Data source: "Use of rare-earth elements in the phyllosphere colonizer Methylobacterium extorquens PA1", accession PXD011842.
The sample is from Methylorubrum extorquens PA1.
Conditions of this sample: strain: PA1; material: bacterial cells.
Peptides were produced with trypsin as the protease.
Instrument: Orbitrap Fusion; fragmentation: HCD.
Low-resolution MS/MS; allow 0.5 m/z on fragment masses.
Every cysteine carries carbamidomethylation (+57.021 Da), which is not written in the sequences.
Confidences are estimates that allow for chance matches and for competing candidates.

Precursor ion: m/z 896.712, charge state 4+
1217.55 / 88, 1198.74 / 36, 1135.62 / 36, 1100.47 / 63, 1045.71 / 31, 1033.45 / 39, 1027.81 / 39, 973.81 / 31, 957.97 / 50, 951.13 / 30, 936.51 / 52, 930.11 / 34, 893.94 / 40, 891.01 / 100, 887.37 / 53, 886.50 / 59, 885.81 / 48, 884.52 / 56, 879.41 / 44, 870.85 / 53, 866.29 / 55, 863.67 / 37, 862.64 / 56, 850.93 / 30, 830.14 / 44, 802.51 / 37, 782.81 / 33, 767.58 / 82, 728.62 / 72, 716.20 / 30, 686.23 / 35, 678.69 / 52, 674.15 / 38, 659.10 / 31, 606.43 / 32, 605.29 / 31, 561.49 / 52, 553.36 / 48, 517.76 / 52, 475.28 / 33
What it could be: none found
Observed mass: 3582.819 Da